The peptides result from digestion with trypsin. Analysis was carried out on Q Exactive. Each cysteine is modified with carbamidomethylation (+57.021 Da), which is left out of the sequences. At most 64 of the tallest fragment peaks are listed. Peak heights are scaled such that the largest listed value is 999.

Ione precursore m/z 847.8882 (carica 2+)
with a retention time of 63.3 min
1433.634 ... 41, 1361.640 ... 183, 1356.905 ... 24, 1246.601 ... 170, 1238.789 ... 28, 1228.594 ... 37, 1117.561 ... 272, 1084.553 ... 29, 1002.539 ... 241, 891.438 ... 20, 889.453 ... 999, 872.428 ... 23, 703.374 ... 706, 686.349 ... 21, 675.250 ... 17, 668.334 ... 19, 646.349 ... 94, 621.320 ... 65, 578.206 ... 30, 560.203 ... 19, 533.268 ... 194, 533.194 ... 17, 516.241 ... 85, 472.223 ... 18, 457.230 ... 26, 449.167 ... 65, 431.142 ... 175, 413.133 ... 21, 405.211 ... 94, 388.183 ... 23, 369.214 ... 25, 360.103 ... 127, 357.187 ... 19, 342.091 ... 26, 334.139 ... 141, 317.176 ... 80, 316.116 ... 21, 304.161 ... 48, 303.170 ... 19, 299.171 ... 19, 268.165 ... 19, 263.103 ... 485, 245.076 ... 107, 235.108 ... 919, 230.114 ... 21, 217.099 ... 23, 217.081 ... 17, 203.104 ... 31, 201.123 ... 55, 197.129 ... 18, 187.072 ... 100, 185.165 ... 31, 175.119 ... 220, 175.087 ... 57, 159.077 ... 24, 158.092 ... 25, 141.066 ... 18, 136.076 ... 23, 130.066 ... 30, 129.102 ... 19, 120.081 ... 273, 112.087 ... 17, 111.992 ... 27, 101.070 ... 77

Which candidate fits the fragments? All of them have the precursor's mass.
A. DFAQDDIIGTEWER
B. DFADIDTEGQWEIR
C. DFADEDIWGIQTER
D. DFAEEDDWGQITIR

Result: C, DFADEDIWGIQTER.

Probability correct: 0.99
Annotation: {"y7": 889.45, "a2": 235.11, "y6": 703.37, "b2": 263.10, "imm. F": 120.08, "y9": 1117.56, "y8": 1002.54, "y1": 175.12, "y4": 533.27, "y11": 1361.64, "int. ADED": 431.14, "y10": 1246.60, "b3": 334.14, "int. DED": 360.10, "int. DE": 245.08, "int. AD": 187.07, "y5": 646.35, "y3": 405.21, "y4-NH3": 516.24, "imm. Q": 101.07, "b4": 449.17, "y2": 304.16, "y10-H2O": 1228.59, "b5": 578.21, "int. DED-H2O": 342.09, "y1-NH3": 158.09, "int. AD-CO": 159.08, "y3-NH3": 388.18, "y7-NH3": 872.43, "int. QT": 230.11, "int. ADE": 316.12, "y6-NH3": 686.35, "b5-H2O": 560.20, "int. GIQ": 299.17, "int. DIWG": 472.22, "imm. R-NH3": 112.09, "int. DE-CO": 217.08}